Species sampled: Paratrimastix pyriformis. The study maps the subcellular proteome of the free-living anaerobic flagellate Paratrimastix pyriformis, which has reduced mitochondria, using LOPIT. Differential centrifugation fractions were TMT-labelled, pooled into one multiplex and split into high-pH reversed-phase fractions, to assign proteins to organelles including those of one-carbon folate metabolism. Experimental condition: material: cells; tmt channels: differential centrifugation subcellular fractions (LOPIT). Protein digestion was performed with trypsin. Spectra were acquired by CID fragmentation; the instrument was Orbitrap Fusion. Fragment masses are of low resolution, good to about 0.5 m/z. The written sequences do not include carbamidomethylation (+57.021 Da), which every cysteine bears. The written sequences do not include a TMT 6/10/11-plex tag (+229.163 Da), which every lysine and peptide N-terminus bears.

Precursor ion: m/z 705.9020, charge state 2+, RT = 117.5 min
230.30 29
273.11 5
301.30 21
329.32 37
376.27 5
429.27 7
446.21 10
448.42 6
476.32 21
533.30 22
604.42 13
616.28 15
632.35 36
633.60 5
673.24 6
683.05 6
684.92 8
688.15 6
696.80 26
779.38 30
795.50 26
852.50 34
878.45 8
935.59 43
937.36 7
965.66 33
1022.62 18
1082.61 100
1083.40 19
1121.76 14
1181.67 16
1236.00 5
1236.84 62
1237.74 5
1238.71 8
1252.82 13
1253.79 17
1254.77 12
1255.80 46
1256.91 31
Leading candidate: VFGVYGIGVDR [0.99]
PTMs: only the fixed ones
Molecular formula: C63[13C]4H104N15[15N]O17
Taxon: Paratrimastix pyriformis
Fragment assignments:
ion	m/z
y4	446.21
y6	616.28
y7	779.38
y8	878.45
y9	935.59
y10	1082.61
b1	329.32
b2	476.32
b3	533.30
b4	632.35
b5	795.50
b6	852.50
b7	965.66
b8	1022.62
b9	1121.76
b10	1236.84
y2-NH3	273.11
y4-NH3	429.27
a1	301.30
a2	448.42
a4	604.42
precursor-H2O(2+)	696.80
b10+i	1237.74